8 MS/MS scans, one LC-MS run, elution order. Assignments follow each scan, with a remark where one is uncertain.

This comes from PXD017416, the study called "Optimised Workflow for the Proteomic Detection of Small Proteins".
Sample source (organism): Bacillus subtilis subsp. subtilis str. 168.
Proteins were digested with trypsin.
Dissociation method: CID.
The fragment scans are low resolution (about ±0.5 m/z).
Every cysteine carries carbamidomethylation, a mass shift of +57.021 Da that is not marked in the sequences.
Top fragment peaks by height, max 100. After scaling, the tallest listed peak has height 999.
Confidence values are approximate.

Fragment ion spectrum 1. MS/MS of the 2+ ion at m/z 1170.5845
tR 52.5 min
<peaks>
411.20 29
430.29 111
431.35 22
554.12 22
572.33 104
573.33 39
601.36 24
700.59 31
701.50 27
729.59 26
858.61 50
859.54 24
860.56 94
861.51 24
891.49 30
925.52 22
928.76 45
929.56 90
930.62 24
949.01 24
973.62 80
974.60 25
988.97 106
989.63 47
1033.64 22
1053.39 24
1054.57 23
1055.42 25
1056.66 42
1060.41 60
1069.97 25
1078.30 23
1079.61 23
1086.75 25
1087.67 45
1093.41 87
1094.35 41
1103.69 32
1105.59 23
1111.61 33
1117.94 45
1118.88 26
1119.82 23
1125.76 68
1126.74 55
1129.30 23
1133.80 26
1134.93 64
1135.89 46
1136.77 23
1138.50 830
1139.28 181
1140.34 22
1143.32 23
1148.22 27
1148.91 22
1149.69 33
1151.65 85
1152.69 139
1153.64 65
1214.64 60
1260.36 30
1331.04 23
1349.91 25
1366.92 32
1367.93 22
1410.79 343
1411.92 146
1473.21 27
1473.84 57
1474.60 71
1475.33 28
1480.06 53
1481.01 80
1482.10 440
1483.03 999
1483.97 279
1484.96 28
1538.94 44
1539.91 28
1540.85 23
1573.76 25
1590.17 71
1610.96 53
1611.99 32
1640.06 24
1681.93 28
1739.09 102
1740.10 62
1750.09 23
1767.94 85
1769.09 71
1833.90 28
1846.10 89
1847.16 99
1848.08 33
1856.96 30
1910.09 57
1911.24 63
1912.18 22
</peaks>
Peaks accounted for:
ion	m/z
y5	572.33
y7 +GA	700.59
y8 +C	860.56
y9 +I	973.62
y10 +I	1086.75
y11 +Q	1214.64
y13 +PV	1410.79
y14 +A	1482.10
y15 +E	1610.96
y16 +A	1681.93
y17 +G	1739.09
b5	601.36
b7 +GA	729.59
b8 +E	858.61
b9 +A	929.56
b11 +PV	1125.76
b13 +QI	1366.92
b14 +I	1480.06
b15 +C	1640.06
b17 +GA	1767.94
b13-NH3	1349.91
b17-H2O	1750.09
b8 13C	859.54
y8 13C	861.51
b9 13C	930.62
y9 13C	974.60
b11 13C	1126.74
b13 13C	1367.93
y13 13C	1411.92
b17 13C	1769.09
Candidate: CLVDIGAEAPVQIICGAPNVDK via the M+1 peak
Estimated probability: 90%
Runners-up: none
Cleavages seen: 11 of 21
From protein: Phenylalanine--tRNA ligase beta subunit (pheT, P17922)
Organism: Bacillus subtilis

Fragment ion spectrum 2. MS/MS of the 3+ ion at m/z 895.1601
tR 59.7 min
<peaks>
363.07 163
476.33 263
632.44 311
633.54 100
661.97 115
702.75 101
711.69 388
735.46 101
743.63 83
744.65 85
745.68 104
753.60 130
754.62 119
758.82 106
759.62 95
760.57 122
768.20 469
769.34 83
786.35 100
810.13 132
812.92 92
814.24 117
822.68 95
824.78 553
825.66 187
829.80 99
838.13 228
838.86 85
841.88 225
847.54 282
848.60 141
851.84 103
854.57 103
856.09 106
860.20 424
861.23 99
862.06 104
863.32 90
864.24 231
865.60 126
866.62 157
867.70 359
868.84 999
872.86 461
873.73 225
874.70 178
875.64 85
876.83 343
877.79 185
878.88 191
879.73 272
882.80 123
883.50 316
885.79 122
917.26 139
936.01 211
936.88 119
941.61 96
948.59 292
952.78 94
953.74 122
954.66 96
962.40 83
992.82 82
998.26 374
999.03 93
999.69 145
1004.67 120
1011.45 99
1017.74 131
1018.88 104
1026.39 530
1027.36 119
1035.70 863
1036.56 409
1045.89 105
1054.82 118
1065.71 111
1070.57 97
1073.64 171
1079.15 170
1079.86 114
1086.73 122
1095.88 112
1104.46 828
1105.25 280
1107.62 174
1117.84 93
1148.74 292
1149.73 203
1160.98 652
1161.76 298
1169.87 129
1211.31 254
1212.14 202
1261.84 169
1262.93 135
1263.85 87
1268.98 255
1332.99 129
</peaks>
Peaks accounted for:
ion	m/z
y4	476.33
y6 +GV	632.44
y7 +Q	760.57
y8 +S	847.54
y9 +T	948.59
y10 +S	1035.70
y11 +I	1148.74
y12 +I	1261.84
b14++	711.69
b16++ +II	824.78
b17++ +S	868.84
b20++ +TSQ	1026.39
b22++ +GV	1104.46
b23++ +L	1160.98
y6 13C	633.54
y8 13C	848.60
y10 13C	1036.56
y11 13C	1149.73
y12 13C	1262.93
Candidate: SN[Deamidated]EVPRVLN[Deamidated]GLGIAIISTSQGVLTDK
Estimated probability: 60%
Runners-up: SNEVPRVLN[Deamidated]GLGIAIISTSQGVLTDK via the M+1 peak, 15%; SN[Deamidated]EVPRVLNGLGIAIISTSQGVLTDK via the M+1 peak, 5%; none of these, 20%
The 1 Da shift has two readings: isotope or deamidation.

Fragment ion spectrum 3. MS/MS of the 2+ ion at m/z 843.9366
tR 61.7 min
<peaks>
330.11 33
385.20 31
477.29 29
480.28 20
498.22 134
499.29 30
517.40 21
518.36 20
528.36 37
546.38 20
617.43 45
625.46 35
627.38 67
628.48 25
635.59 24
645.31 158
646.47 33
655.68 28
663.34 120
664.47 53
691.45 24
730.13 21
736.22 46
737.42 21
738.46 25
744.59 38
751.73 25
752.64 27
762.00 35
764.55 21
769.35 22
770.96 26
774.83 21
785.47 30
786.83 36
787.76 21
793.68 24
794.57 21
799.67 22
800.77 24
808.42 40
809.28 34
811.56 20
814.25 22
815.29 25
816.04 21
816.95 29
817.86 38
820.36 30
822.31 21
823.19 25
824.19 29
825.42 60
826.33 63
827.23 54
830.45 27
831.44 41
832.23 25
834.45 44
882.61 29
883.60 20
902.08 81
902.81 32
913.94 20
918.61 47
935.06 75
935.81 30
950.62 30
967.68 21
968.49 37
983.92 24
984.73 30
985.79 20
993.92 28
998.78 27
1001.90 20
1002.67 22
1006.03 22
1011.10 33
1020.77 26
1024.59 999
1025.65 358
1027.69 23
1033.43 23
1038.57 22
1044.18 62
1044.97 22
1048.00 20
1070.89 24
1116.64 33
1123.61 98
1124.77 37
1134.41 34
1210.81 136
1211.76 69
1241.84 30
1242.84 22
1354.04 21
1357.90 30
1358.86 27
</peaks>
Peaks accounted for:
ion	m/z
y5	617.43
y6 +F	764.55
y8 +PY	1024.59
y9 +V	1123.61
y10 +S	1210.81
b4	477.29
b6 +SV	663.34
b5-H2O	546.38
b6-H2O	645.31
b6-H2O 13C	646.47
b6 13C	664.47
y8 13C	1025.65
y9 13C	1124.77
y10 13C	1211.76
Candidate: SELFSVPYFIEN[Deamidated]LK
Estimated probability: 90%
Runners-up: none
Precursor mass error: +2.0 ppm
Cleavages seen: 5 of 13
From protein: Uncharacterized protein YvfG (yvfG, P71066)
Organism: Bacillus subtilis

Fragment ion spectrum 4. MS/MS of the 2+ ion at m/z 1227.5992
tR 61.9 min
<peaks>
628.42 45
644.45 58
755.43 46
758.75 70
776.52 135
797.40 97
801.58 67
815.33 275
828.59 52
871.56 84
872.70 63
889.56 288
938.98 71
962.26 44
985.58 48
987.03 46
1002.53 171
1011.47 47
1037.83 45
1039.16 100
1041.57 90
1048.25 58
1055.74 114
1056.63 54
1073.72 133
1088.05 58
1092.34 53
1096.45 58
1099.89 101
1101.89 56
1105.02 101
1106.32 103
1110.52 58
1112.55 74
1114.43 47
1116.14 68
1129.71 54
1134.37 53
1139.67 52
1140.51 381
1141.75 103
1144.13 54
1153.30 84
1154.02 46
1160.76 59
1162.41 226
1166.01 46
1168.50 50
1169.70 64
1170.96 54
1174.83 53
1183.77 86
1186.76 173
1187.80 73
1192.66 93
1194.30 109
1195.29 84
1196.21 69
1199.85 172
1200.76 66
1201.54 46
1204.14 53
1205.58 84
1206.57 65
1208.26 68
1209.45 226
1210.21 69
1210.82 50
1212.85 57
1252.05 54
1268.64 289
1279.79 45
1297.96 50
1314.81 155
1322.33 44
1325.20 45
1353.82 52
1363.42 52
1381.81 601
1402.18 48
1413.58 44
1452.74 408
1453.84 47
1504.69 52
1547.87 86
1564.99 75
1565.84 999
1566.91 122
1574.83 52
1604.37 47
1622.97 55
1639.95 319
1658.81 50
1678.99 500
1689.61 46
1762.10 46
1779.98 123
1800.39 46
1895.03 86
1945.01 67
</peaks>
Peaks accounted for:
ion	m/z
y7	776.52
y8 +L	889.56
y9 +I	1002.53
y10 +A	1073.72
y11 +I	1186.76
y12 +Q	1314.81
y15 +PEV	1639.95
b8	815.33
b10 +PE	1041.57
b11 +V	1140.51
b12 +Q	1268.64
b13 +I	1381.81
b14 +A	1452.74
b15 +I	1565.84
b16 +L	1678.99
b17 +T	1779.98
b18 +D	1895.03
b22++	1162.41
y8-H2O	871.56
y9-NH3	985.58
y10-H2O	1055.74
y11-NH3	1169.70
y15-NH3	1622.97
b8-H2O	797.40
b15-H2O	1547.87
a11	1112.55
y11 13C	1187.80
b14 13C	1453.84
b15 13C	1566.91
Candidate: THESDTGSPEVQIAILTDSINNL
Estimated probability: 99%
Runners-up: none
Precursor mass error: -3.4 ppm
Cleavages seen: 11 of 22
From protein: Small ribosomal subunit protein uS15 (rpsO, P21473)
Organism: Bacillus subtilis

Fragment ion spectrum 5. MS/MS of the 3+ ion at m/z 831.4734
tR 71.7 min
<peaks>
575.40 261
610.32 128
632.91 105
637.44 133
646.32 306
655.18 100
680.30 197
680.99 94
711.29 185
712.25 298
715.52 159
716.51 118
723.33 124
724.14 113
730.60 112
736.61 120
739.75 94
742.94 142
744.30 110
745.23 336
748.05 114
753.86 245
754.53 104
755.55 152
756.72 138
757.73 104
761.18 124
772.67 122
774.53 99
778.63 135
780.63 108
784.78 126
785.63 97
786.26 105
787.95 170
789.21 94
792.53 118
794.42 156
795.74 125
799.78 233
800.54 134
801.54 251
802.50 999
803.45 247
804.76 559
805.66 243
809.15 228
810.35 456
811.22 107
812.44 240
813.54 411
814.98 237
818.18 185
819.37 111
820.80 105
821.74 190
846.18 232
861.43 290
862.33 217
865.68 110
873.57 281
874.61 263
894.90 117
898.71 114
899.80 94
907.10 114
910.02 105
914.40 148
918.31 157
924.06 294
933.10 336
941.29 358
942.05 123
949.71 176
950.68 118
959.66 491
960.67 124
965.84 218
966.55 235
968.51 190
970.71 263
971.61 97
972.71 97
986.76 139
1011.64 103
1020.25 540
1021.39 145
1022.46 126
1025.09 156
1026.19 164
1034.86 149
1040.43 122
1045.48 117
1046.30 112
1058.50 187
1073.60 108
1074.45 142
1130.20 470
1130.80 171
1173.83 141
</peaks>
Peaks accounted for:
ion	m/z
y5	575.40
y6 +A	646.32
y8 +GV	802.50
y9 +A	873.57
y19++	933.10
y21++ +IA	1025.09
b14++	632.91
b17++ +LEL	810.35
b18++ +A	846.18
b21++ +GVA	959.66
b23++ +DI	1073.60
b24++ +L	1130.20
b7-H2O	610.32
b20++ or y19-H2O++	924.06
y8 13C	803.45
Candidate: EGTGVIAGGPVRAVLELAGVADILSK
Estimated probability: 99%
Runners-up: none
Precursor mass error: -1.0 ppm
Cleavages seen: 9 of 25
From protein: Small ribosomal subunit protein uS5 (rpsE, P21467)
Organism: Bacillus subtilis

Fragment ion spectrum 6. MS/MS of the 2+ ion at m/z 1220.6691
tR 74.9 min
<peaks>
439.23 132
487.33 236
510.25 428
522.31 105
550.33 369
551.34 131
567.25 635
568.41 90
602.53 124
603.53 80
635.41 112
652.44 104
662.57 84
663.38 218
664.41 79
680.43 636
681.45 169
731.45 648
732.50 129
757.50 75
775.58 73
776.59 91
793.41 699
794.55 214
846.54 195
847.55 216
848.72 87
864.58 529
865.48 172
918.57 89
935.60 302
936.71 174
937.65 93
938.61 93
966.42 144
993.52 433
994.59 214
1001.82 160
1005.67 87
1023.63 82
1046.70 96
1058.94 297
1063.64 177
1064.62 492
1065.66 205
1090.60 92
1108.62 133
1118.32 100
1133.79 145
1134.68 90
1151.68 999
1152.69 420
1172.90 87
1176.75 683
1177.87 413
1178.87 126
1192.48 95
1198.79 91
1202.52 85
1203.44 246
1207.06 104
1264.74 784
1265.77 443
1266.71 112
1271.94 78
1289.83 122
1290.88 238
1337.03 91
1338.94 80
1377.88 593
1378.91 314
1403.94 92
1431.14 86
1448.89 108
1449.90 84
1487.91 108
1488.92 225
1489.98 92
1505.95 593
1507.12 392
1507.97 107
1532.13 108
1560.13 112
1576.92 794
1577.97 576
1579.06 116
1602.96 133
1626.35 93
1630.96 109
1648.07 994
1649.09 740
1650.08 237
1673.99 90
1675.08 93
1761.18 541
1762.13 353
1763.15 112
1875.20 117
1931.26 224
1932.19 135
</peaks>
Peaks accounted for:
ion	m/z
y4	487.33
y5 +D	602.53
y6 +E	731.45
y8 +FD	993.52
y9 +A	1064.62
y10 +S	1151.68
y11 +L	1264.74
y12 +I	1377.88
y13 +Q	1505.95
y14 +A	1576.92
y15 +A	1648.07
y16 +L	1761.18
y18 +GL	1931.26
y19++ +A	1001.82
y20++ +N	1058.94
b5	439.23
b6 +A	510.25
b7 +G	567.25
b8 +L	680.43
b9 +L	793.41
b10 +A	864.58
b11 +A	935.60
b12 +Q	1063.64
b13 +I	1176.75
b14 +L	1289.83
y13-H2O	1487.91
y15-NH3	1630.96
b7-NH3	550.33
b8-NH3	663.38
b9-H2O	775.58
b9-NH3	776.59
b10-NH3	847.55
b11-NH3	918.57
b14-H2O	1271.94
a8	652.44
y7 or b10-H2O	846.54
b12-NH3 or y9-H2O	1046.70
b7-NH3 13C	551.34
b7 13C	568.41
b8-NH3 13C	664.41
b8 13C	681.45
y6 13C	732.50
b9 13C	794.55
b10-NH3 13C	848.72
b10 13C	865.48
b11 13C	936.71
y8 13C	994.59
y9 13C	1065.66
y10 13C	1152.69
b13 13C	1177.87
y11 13C	1265.77
y12 13C	1378.91
y13 13C	1507.12
y14 13C	1577.97
y15 13C	1649.09
y16 13C	1762.13
y18 13C	1932.19
Candidate: [Delta:H(2)C(2)]-AGAVNAGLLAAQILSAFDEDLARK
Estimated probability: 60%
Runners-up: none of these, 40%

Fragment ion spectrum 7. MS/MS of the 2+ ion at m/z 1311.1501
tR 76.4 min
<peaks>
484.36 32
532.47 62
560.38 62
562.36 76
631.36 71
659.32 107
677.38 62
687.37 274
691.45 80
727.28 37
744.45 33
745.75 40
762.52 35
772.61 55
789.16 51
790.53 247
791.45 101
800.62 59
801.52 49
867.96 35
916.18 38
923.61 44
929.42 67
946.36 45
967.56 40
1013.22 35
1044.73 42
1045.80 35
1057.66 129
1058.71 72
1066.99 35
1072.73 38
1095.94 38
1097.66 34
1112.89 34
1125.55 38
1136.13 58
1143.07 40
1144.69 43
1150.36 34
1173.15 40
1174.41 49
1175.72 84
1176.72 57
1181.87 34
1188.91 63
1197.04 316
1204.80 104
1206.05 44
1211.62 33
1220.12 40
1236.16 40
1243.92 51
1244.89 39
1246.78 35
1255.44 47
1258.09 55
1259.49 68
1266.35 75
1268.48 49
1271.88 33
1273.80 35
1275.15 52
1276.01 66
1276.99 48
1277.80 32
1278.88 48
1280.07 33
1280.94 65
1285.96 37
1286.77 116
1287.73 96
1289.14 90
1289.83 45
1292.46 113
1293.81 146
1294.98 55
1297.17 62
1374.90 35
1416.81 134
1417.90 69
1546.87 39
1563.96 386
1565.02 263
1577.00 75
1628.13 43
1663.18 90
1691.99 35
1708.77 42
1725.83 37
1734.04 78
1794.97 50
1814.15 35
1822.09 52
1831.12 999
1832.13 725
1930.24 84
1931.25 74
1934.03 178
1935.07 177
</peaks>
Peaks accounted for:
ion	m/z
y7	687.37
y8 +L	800.62
y10 +DE	1044.73
y11 +M	1175.72
y13 +IQ	1416.81
y14 +F	1563.96
y15 +V	1663.18
y16 +A	1734.04
y17 +P	1831.12
y17++	916.18
y18 +V	1930.24
y22++	1197.04
b5	560.38
b6 +M	691.45
b7 +V	790.53
b10 +PAV	1057.66
b11 +F	1204.80
b14 +IQM	1577.00
b15 +D	1691.99
b17 +EL	1934.03
y12-NH3	1286.77
y14-NH3	1546.87
b7-H2O	772.61
a5	532.47
a7	762.52
a12	1289.83
b7 13C	791.45
y10 13C	1045.80
b10 13C	1058.71
y12-NH3 13C	1287.73
y14 13C	1565.02
y17 13C	1832.13
y18 13C	1931.25
b17 13C	1935.07
Candidate: DLPAYMVPAVFIQMDELPLTGN[Deamidated]GK via the M+1 peak
Estimated probability: 90%
Runners-up: none
Cleavages seen: 13 of 23
From protein: Surfactin synthase subunit 1 (srfAA, P27206)
Organism: Bacillus subtilis

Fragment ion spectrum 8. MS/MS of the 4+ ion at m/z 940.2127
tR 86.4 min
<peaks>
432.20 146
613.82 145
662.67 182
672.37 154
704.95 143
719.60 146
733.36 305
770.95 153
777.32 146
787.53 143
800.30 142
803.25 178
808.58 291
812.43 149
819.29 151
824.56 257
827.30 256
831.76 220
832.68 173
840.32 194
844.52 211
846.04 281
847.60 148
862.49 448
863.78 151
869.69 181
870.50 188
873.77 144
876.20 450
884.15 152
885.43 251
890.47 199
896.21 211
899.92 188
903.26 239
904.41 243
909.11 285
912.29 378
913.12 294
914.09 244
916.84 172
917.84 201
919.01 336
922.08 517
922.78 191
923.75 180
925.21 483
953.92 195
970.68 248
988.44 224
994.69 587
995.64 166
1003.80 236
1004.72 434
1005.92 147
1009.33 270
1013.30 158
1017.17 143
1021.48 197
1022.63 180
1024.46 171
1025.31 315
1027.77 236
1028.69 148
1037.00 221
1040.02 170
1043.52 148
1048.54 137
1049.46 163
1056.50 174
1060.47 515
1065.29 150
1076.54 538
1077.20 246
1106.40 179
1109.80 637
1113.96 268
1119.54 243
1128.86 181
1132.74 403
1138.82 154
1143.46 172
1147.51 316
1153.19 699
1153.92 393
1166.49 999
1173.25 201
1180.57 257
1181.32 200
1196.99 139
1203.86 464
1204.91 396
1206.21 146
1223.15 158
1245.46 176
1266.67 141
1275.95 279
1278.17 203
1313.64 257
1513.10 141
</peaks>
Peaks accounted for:
ion	m/z
y7	733.36
y8 +E	862.49
y10 +AA	1004.72
y11 +Q	1132.74
y12 +A	1203.86
y31+++	1076.54
y33+++ +TE	1153.19
b20++	1065.29
b26+++	919.01
b32+++	1109.80
b34+++ +GI	1166.49
y8-H2O	844.52
y12 13C	1204.91
Candidate: DGQ[Deamidated]TEM[Oxidation]VAVSGGFVEVRPDHVTILAQAAETAEGIDK
Estimated probability: 35%
Runners-up: DGQTEM[Oxidation]VAVSGGFVEVRPDHVTILAQAAETAEGIDK via the M+1 peak, 30%; DGQTEM[Oxidation]VAVSGGFVEVR[Deamidated]PDHVTILAQAAETAEGIDK, 10%; none of these, 25%